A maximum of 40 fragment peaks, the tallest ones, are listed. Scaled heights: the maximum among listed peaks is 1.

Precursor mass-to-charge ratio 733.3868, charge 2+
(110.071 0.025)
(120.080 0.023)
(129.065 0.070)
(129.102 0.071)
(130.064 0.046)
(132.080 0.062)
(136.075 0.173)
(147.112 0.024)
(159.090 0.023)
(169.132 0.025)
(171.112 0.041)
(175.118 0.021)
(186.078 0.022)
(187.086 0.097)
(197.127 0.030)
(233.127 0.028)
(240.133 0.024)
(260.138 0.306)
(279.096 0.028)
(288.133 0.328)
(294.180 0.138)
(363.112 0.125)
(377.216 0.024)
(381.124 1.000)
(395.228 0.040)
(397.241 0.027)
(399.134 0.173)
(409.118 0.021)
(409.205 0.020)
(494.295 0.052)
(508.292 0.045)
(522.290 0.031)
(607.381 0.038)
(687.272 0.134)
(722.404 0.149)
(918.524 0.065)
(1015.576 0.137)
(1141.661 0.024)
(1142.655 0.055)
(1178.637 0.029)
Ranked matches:
1. TWYPPVTVIDFK: confident
Error: -4.3 ppm | Bonds covered: 8 of 11 | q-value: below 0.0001 | From protein: EfeO-type cupredoxin-like domain-containing protein (NITMOv2_4492, A0A0K2GIV1) | Position in protein: 64-75 | Species: Nitrospira moscoviensis | Observed mass: 1464.759 Da
Explained peaks:
(110.071 0.025) <?>
(120.080 0.023) <F immonium>
(129.065 0.070) <?>
(129.102 0.071) <y1-H2O>
(130.064 0.046) <?>
(132.080 0.062) <?>
(136.075 0.173) <Y immonium>
(147.112 0.024) <y1>
(159.090 0.023) <W immonium>
(169.132 0.025) <?>
(171.112 0.041) <?>
(175.118 0.021) <?>
(186.078 0.022) <?>
(187.086 0.097) <?>
(197.127 0.030) <?>
(233.127 0.028) <?>
(240.133 0.024) <?>
(260.138 0.306) <a2>
(279.096 0.028) <?>
(288.133 0.328) <b2>
(294.180 0.138) <y2>
(363.112 0.125) <?>
(377.216 0.024) <?>
(381.124 1.000) <?>
(395.228 0.040) <internal PPVT>
(397.241 0.027) <internal PVTV>
(399.134 0.173) <?>
(409.118 0.021) <?>
(409.205 0.020) <y3>
(494.295 0.052) <internal PPVTV>
(508.292 0.045) <y9++>
(522.290 0.031) <y4>
(607.381 0.038) <internal PPVTVI>
(687.272 0.134) <?>
(722.404 0.149) <y6>
(918.524 0.065) <y8>
(1015.576 0.137) <y9>
(1141.661 0.024) <?>
(1142.655 0.055) <?>
(1178.637 0.029) <y10>

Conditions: Sample from Nitrospira moscoviensis. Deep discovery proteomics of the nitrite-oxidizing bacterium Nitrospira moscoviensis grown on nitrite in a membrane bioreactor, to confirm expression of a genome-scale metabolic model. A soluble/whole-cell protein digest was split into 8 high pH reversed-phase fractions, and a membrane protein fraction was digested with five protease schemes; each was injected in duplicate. Conditions of this sample: run type: fraction series; strain: M-1; genome: NZ_CP011801.1; material: cells; medium: NOB mineral salts medium with nitrite; setting: membrane bioreactor, steady state; extract: soluble protein fraction, high pH reversed-phase fractionated; fraction: high pH fraction 8. The digest was prepared with trypsin. Instrument of acquisition: Q Exactive.